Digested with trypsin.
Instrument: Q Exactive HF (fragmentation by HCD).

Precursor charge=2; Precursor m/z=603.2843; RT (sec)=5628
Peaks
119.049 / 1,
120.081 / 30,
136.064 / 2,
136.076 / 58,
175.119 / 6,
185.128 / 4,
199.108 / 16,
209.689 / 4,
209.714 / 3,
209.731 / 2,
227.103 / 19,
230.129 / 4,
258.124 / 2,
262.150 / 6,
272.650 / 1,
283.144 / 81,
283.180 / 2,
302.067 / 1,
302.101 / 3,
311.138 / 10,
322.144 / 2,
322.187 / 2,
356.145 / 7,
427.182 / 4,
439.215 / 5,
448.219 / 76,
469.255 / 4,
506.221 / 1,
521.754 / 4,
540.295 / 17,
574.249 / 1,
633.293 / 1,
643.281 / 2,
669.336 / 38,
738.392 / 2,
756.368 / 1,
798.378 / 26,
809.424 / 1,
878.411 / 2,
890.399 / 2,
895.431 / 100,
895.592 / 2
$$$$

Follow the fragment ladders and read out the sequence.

Converting the precursor at m/z 603.2843 (2+) to neutral mass gives 1204.554 Da.

y series, C-terminal end first, starting from the mass of water plus a proton (19.018):
y1 175.119: +156.101 = R
y2 322.187: +147.068 = F
y3 469.255: +147.068 = F
y4 540.295: +71.040 = A
y5 669.336: +129.041 = E
y6 798.378: +129.042 = E
y7 895.431: +97.053 = P
Remainder from the last y ion to MH+: 310.13 = a gap, perhaps F + Y

Combined: [310.13]PEEAFFR. These steps give only the mass of each gap.

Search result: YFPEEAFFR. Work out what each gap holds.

Gap 310.13 -> YF (310.132)
Calculated mass 1204.555 Da; observed 1204.554 Da.

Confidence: confident
Ion assignments: {"120.081": "F immonium", "136.076": "Y immonium", "175.119": "y1", "199.108": "PE-28 internal", "227.103": "PE internal", "283.144": "a2", "311.138": "b2", "322.187": "y2", "356.145": "PEE internal", "427.182": "PEEA internal", "439.215": "y7-18(2+)", "448.219": "y7(2+)", "469.255": "y3", "521.754": "y8(2+)", "540.295": "y4", "574.249": "PEEAF internal", "669.336": "y5", "798.378": "y6", "878.411": "y7-17", "895.431": "y7"}